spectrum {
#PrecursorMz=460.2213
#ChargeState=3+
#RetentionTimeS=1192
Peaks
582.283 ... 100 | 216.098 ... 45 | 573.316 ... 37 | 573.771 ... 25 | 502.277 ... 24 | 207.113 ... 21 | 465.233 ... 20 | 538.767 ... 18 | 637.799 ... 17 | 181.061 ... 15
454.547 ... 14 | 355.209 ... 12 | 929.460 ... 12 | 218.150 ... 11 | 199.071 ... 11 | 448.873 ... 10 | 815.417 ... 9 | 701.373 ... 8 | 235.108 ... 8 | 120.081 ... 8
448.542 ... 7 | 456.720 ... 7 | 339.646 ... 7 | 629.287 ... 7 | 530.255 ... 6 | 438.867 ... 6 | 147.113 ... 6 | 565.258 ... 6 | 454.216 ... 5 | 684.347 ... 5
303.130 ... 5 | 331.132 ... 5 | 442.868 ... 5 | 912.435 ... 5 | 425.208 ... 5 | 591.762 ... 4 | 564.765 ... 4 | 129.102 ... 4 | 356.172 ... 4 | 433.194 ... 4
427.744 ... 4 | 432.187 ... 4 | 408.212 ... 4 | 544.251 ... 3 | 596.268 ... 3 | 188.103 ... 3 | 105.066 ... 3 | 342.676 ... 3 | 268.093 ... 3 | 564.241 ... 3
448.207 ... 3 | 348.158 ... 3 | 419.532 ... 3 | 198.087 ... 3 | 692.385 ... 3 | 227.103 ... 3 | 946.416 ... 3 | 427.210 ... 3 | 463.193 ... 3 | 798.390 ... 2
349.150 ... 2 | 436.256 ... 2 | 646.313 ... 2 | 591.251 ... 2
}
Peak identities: 120.081 = imm F, 129.102 = y1-H2O+, 147.113 = y1+, 188.103 = a2+, 198.087 = b2-H2O+, 199.071 = b2-NH3+, 207.113 = int SF-CO, 216.098 = b2+, 218.150 = y2+, 235.108 = int SF, 303.130 = b3+, 342.676 = y6-NH3++, 349.150 = int SFN, 355.209 = y3+, 356.172 = int AFH, 408.212 = y7++, 427.210 = int AFHA, 432.187 = b4-H2O+, 454.216 = p-H2O+++, 454.547 = p-NH3+++, 456.720 = y8-NH3++, 463.193 = int SFNN, 465.233 = y8++, 502.277 = y4+, 530.255 = y9-NH3++, 538.767 = y9++, 564.241 = b5+, 573.316 = y5+, 573.771 = y10-NH3++, 582.283 = y10++, 637.799 = y11-NH3++, 646.313 = y11++, 684.347 = y6-NH3+, 701.373 = y6+, 798.390 = y7-NH3+, 815.417 = y7+, 912.435 = y8-NH3+, 929.460 = y8+
Match: SQSFNNQAFHAK - high
Mods: none | Elemental formula: C60H87N19O19 | Monoisotopic mass: 1377.6426 Da | Precursor error: -0.4 ppm | Bond coverage: 11 of 11

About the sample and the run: Sample conditions: run type: standard. The data were collected using HCD fragmentation. Source: synthetic peptides.